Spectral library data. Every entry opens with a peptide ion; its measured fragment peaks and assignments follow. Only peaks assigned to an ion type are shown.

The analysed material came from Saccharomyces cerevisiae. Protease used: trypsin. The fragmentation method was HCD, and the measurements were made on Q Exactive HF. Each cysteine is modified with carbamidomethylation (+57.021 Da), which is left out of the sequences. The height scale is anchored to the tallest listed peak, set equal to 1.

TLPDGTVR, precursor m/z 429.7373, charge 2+
158.093,0.02 [y(1)-NH3] 173.129,0.39 [int. TV-CO] 175.119,0.14 [y(1)] 185.092,0.07 [int. PD-CO] 187.144,1.00 [a(2)]
201.124,0.05 [int. TV] 213.087,0.08 [int. PD] 215.139,0.11 [b(2)] 257.161,0.02 [y(2)-NH3] 270.109,0.01 [int. PDG]
274.187,0.01 [y(2)] 313.668,0.05 [y(6)-H2O++] 322.672,0.49 [y(6)++] 371.156,0.03 [int. PDGT] 414.246,0.02 [y(4)-H2O]
415.232,0.01 [y(4)-NH3] 432.257,0.46 [y(4)] 529.271,0.02 [y(5)-H2O] 530.260,0.02 [y(5)-NH3] 547.284,0.41 [y(5)]
626.322,0.01 [y(6)-H2O] 627.312,0.03 [y(6)-NH3] 644.336,0.62 [y(6)]
Estimated confidence: 0.99

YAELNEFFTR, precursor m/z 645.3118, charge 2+
102.055,0.10 [Imm-E] 120.081,0.22 [Imm-F] 136.076,1.00 [Imm-Y] 175.119,0.16 [y(1)] 201.087,0.07 [int. AE]
207.113,0.54 [a(2)] 215.139,0.12 [int. EL-CO] 228.134,0.06 [int. LN] 235.108,0.40 [b(2)] 243.133,0.08 [int. EL]
244.093,0.06 [int. NE] 249.124,0.06 [int. FT] 276.167,0.06 [y(2)] 277.119,0.06 [int. EF] 346.138,0.06 [b(3)-H2O]
364.150,0.18 [b(3)] 423.236,0.11 [y(3)] 570.304,0.18 [y(4)] 699.346,0.12 [y(5)] 813.390,0.33 [y(6)]
926.474,0.24 [y(7)] 1037.504,0.05 [y(8)-H2O] 1055.515,0.29 [y(8)] 1126.555,0.13 [y(9)]
Estimated confidence: 0.99

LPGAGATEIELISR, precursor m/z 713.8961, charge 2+
175.119,0.16 [y(1)] 183.149,0.29 [a(2)] 211.144,0.20 [b(2)] 226.119,0.45 [int. PGA] 268.167,0.21 [b(3)]
283.141,0.16 [int. PGAG] 301.151,0.39 [int. AGAT] 311.207,0.12 [a(4)] 339.204,0.11 [b(4)] 354.177,0.20 [int. PGAGA]
488.320,0.13 [y(4)] 617.364,0.17 [y(5)] 648.356,0.23 [y(13)-H2O++] 657.357,1.00 [y(13)++] 730.446,0.19 [y(6)]
859.490,0.21 [y(7)] 960.537,0.49 [y(8)] 1031.576,0.20 [y(9)] 1088.595,0.51 [y(10)] 1159.627,0.20 [y(11)]
1216.652,0.66 [y(12)]
Estimated confidence: 0.99

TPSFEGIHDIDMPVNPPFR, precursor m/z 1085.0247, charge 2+
110.072,0.19 [Imm-H] 120.081,0.18 [Imm-F] 171.113,0.18 [a(2)] 175.119,0.13 [y(1)] 199.108,0.22 [b(2)]
499.270,0.14 [y(4)-NH3] 516.295,0.82 [y(4)] 562.249,0.11 [b(5)] 601.259,0.12 [b(6)-H2O] 619.273,0.16 [b(6)]
630.336,0.20 [y(5)] 704.365,0.22 [a(7)] 714.349,0.15 [b(7)-H2O] 719.352,0.29 [y(12)++] 732.358,0.17 [b(7)]
804.409,0.11 [y(14)++] 826.459,0.76 [y(7)] 869.415,0.21 [b(8)] 942.460,0.16 [y(16)++] 957.499,0.96 [y(8)]
984.445,0.26 [b(9)] 985.975,0.23 [y(17)++] 1034.500,0.15 [y(18)++] 1072.525,0.51 [y(9)] 1076.025,0.28 [precursor-H2O++]
1076.522,0.41 [precursor-NH3++] 1097.527,0.19 [b(10)] 1185.609,0.40 [y(10)] 1212.553,0.32 [b(11)] 1300.637,0.66 [y(11)]
1343.598,0.21 [b(12)] 1437.696,1.00 [y(12)] 1607.809,0.27 [y(14)] 1653.768,0.20 [b(15)]
Estimated confidence: 0.99

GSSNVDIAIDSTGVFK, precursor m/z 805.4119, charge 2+
120.081,0.37 [Imm-F] 129.102,1.00 [y(1)-H2O] 130.087,0.14 [y(1)-NH3] 145.061,0.12 [b(2)] 147.113,0.23 [y(1)]
214.083,0.09 [b(3)-H2O] 258.146,0.10 [int. TGV] 294.181,0.26 [y(2)] 300.158,0.13 [int. DIA] 301.152,0.09 [int. SNV]
328.123,0.16 [b(4)-H2O] 346.136,0.15 [b(4)] 417.209,0.10 [a(5)] 428.174,0.18 [b(5)-NH3] 445.204,0.18 [b(5)]
450.272,0.18 [y(4)] 543.202,0.11 [b(6)-NH3] 551.322,0.12 [y(5)] 638.357,0.26 [y(6)] 753.376,0.31 [y(7)]
866.464,0.34 [y(8)] 937.499,0.73 [y(9)] 1050.580,0.25 [y(10)] 1165.611,0.58 [y(11)]
Estimated confidence: 0.90